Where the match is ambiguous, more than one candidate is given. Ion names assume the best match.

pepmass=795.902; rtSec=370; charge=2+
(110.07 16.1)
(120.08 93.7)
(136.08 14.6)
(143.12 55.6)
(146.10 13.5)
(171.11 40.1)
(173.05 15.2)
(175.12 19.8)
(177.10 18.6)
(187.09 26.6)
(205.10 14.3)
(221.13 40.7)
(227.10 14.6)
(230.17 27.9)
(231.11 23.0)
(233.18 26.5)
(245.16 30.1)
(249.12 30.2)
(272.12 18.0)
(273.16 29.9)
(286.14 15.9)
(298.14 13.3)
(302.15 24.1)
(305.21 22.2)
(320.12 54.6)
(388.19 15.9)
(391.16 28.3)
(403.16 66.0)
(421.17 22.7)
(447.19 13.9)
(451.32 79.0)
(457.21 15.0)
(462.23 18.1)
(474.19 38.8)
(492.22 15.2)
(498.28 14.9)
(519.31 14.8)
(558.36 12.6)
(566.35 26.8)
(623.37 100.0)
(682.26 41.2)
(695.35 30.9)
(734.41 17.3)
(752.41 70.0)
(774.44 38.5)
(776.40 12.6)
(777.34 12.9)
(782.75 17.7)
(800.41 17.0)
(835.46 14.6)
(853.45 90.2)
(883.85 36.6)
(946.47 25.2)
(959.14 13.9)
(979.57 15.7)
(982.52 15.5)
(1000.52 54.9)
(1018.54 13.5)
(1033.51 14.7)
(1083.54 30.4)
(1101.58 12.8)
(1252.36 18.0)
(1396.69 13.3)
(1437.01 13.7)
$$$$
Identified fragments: 120.08 -> immonium F, 143.12 -> a2, 171.11 -> b2, 272.12 -> int VDG, 286.14 -> b3, 305.21 -> whole tag, 320.12 -> int DGF, 421.17 -> int DGFT, 451.32 -> y1, 566.35 -> y2, 623.37 -> y3, 734.41 -> y4-H2O, 752.41 -> y4, 835.46 -> y5-H2O, 853.45 -> y5, 982.52 -> y6-H2O, 1000.52 -> y6, 1101.58 -> y7
Match: AVDGFTFTEGDK(+304.21)
Estimated confidence: very high
Elemental formula: C65[13C]7H108N14[15N]2O24 | Bonds covered: 9 of 11 | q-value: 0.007 | Neutral mass: 1589.789 Da

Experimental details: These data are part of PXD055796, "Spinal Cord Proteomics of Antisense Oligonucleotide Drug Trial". This one is from Homo sapiens. Sample details: run type: fraction series; material: spinal cord tissue; extract: high-pH reversed-phase peptide fraction; fraction: 49. Proteins were cut into peptides with trypsin. MS2 spectra: HCD, acquired on Orbitrap Astral.